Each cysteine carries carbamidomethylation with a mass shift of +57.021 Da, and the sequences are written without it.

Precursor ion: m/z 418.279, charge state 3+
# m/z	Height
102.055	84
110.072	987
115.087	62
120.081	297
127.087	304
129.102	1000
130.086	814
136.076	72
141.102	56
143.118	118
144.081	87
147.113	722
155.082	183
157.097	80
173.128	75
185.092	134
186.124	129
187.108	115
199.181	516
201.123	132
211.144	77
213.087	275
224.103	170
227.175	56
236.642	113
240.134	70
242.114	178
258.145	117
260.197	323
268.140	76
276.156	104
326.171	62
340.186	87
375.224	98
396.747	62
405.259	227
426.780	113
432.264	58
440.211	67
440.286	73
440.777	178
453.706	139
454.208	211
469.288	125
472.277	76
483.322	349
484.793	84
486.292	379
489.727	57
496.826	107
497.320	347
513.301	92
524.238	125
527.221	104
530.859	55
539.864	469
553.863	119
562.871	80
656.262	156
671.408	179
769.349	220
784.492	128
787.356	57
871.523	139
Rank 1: QRIAIARALLK (favoured, 70%) or QRLAIARALIK (outside chance, 30%)
The sequence fits with Ile and with Leu.
Peak identities for the leading candidate: 147.113: y(1), 260.197: y(2), 469.288: b(4), 405.259: b(7) 2+, 440.777: b(8) 2+, 497.320: b(9) 2+, 553.863: b(10) 2+, 129.102: y(1)-H2O, 130.086: y(1)-NH3, 268.140: b(2)-NH3, 396.747: b(7)-NH3 2+, 432.264: b(8)-NH3 2+
Apparently also in the isolation window: LIGPSLGKPLEK, 3+, precursor 417.93. Ions: 227.175: b(2), 276.156: y(2), 486.292: y(4), 671.408: y(6), 784.492: y(7), 871.523: y(8)

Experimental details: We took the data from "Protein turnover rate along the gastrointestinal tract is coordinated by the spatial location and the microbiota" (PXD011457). Organism of origin: Mus musculus. Epithelial cells were lysed in boiling SDS buffer, digested with LysC by FASP and fractionated by SAX into pH fractions. Mucus samples were prepared by FASP with guanidinium chloride. Analysis was by nanoLC-MS/MS on a Q Exactive. Recorded for this sample: fraction: SAX fraction pH 11. The experiment used HCD for fragmentation.